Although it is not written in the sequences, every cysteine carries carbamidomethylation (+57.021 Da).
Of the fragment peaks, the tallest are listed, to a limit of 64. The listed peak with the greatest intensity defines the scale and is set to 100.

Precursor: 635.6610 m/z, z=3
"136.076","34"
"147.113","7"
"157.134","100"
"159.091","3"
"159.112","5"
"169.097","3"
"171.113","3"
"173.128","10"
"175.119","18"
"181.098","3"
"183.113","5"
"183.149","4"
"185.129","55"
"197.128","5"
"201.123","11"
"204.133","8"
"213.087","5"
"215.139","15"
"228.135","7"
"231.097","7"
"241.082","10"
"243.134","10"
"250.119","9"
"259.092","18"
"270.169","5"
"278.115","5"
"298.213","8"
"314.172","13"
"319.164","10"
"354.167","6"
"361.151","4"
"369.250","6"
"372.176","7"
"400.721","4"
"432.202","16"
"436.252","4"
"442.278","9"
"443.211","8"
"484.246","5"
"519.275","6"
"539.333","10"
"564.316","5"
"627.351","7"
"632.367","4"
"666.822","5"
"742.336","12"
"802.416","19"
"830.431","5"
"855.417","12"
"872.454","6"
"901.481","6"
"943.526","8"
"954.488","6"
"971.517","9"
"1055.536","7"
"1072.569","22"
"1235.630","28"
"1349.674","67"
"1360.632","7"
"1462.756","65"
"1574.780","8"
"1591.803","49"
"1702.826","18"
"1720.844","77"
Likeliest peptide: ALEELNYTVINGRPCR [99%]
Mods: only the fixed ones
Elemental formula: C81H133N25O26S
Theoretical neutral mass: 1903.9574 Da
Bonds covered: 10 of 15
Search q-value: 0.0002
Measured neutral mass: 1903.961 Da
Ions assigned:
"136.076","34" imm. Y
"147.113","7" n/a
"157.134","100" a2
"159.091","3" n/a
"159.112","5" n/a
"169.097","3" n/a
"171.113","3" n/a
"173.128","10" int(TV-CO)
"175.119","18" y1
"181.098","3" n/a
"183.113","5" int(TV-H2O)
"183.149","4" n/a
"185.129","55" b2
"197.128","5" n/a
"201.123","11" int(TV)
"204.133","8" n/a
"213.087","5" n/a
"215.139","15" int(LE-CO)
"228.135","7" int(LN)
"231.097","7" int(EE-CO)
"241.082","10" int(EE-H2O)
"243.134","10" int(LE)
"250.119","9" int(NY-CO)
"259.092","18" int(EE)
"270.169","5" n/a
"278.115","5" int(NY)
"298.213","8" n/a
"314.172","13" b3
"319.164","10" n/a
"354.167","6" int(LEE-H2O)
"361.151","4" n/a
"369.250","6" n/a
"372.176","7" int(LEE)
"400.721","4" n/a
"432.202","16" y3
"436.252","4" n/a
"442.278","9" n/a
"443.211","8" b4
"484.246","5" n/a
"519.275","6" n/a
"539.333","10" n/a
"564.316","5" n/a
"627.351","7" n/a
"632.367","4" n/a
"666.822","5" y11-NH3++
"742.336","12" y6-NH3
"802.416","19" n/a
"830.431","5" n/a
"855.417","12" n/a
"872.454","6" y7
"901.481","6" n/a
"943.526","8" n/a
"954.488","6" y8-NH3
"971.517","9" y8
"1055.536","7" y9-NH3
"1072.569","22" y9
"1235.630","28" y10
"1349.674","67" y11
"1360.632","7" n/a
"1462.756","65" y12
"1574.780","8" y13-NH3
"1591.803","49" y13
"1702.826","18" y14-H2O
"1720.844","77" y14

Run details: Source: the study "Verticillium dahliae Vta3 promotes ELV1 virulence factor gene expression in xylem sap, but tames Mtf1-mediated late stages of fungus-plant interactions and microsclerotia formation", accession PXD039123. Sample species: Verticillium dahliae JR2. Recorded for this sample: strain: JR2; material: mycelium; medium: potato dextrose medium; time: 5 days growth; extract: GFP-Trap pull-down eluate. Digest: trypsin. Instrument of acquisition: Q Exactive HF. Fragment peaks have been charge-reduced to 1+ wherever their charge could be determined.